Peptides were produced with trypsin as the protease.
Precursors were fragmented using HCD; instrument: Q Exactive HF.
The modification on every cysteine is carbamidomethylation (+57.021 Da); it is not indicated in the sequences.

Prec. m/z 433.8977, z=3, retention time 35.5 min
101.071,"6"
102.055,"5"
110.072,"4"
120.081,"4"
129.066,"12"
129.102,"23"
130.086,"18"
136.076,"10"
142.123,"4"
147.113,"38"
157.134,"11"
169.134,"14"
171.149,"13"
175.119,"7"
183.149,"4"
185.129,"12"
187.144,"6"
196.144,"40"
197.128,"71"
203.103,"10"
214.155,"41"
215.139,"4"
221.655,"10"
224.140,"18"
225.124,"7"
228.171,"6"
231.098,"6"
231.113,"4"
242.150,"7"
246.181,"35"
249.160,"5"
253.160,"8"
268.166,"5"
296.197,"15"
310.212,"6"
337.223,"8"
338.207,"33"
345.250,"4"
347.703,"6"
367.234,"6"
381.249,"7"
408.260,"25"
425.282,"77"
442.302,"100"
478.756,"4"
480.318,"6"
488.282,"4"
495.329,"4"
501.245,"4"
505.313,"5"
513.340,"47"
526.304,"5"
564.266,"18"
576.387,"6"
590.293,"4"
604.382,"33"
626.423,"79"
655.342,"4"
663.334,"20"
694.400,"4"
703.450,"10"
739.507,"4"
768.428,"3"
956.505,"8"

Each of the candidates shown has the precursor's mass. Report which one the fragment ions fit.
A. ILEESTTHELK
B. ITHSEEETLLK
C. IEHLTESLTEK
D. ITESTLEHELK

Option D.

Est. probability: 0.99
Labelled peaks: 147.113: y1 | 526.304: y4 | 655.342: y5 | 768.428: y6 | 956.505: y8 | 478.756: y8^2 | 215.139: b2 | 129.102: y1-H2O | 130.086: y1-NH3 | 197.128: b2-H2O | 187.144: a2 | 102.055: imm(E) | 110.072: imm(H)
Probably co-isolated: QILAPVVK (2+), giving 242.150: b2 | 246.181: y2 | 345.250: y3 | 442.302: y4 | 513.340: y5 | 626.423: y6 | 739.507: y7